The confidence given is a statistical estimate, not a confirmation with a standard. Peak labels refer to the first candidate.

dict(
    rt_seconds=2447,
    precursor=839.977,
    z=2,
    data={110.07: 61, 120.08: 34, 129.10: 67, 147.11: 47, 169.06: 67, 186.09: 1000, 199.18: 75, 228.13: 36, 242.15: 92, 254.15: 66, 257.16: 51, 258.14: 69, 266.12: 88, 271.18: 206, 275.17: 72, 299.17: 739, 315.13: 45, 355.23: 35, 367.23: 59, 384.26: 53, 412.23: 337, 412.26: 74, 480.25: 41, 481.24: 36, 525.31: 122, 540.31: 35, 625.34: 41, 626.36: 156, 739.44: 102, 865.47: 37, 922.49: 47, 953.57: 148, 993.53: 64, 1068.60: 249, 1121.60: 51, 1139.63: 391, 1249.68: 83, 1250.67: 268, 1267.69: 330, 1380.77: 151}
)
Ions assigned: 110.07 (immonium H), 129.10 (y1-H2O), 147.11 (y1), 169.06 (b2-NH3), 186.09 (b2), 228.13 (int(NI)), 242.15 (int(IQ)), 257.16 (y2-H2O), 258.14 (y2-NH3), 266.12 (int(HQ)), 271.18 (a3), 275.17 (y2), 299.17 (b3), 315.13 (int(QAD)), 355.23 (int(IIQ)), 384.26 (a4), 412.23 (y3), 412.26 (b4), 480.25 (int(TLHQ)), 525.31 (y4), 540.31 (b5), 625.34 (y11-H2O++), 626.36 (y5), 739.44 (y6), 922.49 (b9-H2O), 953.57 (y8), 1068.60 (y9), 1139.63 (y10), 1249.68 (y11-H2O), 1250.67 (y11-NH3), 1267.69 (y11), 1380.77 (y12)
Assignment: ANIIQADLTLTLHQK
Certainty: 0.99
PTMs: none; Molecular formula: C74H127N21O23; Intensity explained: 93%; Bonds covered: 12 of 14; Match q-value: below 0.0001; Observed mass: 1677.939 Da

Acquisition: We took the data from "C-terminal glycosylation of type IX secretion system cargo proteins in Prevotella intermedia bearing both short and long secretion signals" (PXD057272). Sample: Prevotella intermedia ATCC 25611 = DSM 20706. Peptides were generated by digestion with trypsin. These spectra were measured on Orbitrap Fusion Lumos.